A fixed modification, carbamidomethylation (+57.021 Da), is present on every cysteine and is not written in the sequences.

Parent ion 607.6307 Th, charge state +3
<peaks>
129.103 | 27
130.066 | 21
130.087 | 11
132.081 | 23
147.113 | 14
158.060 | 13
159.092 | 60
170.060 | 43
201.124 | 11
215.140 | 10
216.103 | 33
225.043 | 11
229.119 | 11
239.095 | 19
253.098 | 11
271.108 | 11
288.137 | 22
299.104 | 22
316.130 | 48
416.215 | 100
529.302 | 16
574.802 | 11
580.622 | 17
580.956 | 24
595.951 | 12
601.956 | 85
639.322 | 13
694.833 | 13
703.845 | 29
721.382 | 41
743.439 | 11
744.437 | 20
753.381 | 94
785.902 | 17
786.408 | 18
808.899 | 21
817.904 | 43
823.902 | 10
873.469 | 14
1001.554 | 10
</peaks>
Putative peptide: WEVEEM[+15.9949]KESKLPGDK
Posterior probability: 99%
Mods: oxidation on M6; Chemical formula: C79H125N19O28S; Theoretical neutral mass: 1819.8662 Da; Precursor error: +2.2 ppm; Matched intensity: 70%; Backbone bonds with an ion: 10 of 14; Taxon: Homo sapiens; Measured neutral mass: 1819.870 Da; Order not shown by the fragments: E8-K10, P12-D14
Peak annotations: 147.113 (y1) | 416.215 (y4) | 529.302 (y5) | 873.469 (y8) | 1001.554 (y9) | 574.802 (y10²⁺) | 639.322 (y11²⁺) | 703.845 (y12²⁺) | 753.381 (y13²⁺) | 817.904 (y14²⁺) | 316.130 (b2) | 129.103 (y1-H2O) | 130.087 (y1-NH3) | 721.382 (y13-CH4SO²⁺) | 785.902 (y14-CH4SO²⁺) | 808.899 (y14-H2O²⁺) | 694.833 (b11-NH3²⁺) | 288.137 (a2) | 601.956 (precursor-NH3³⁺) | 201.124 (int EV-CO) | 229.119 (int EV) | 159.092 (Imm-W) | 786.408 (y14-CH4SO²⁺ iso1)

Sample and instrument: Origin (species): Homo sapiens. Digestion enzyme: trypsin. Peptides were fragmented with HCD.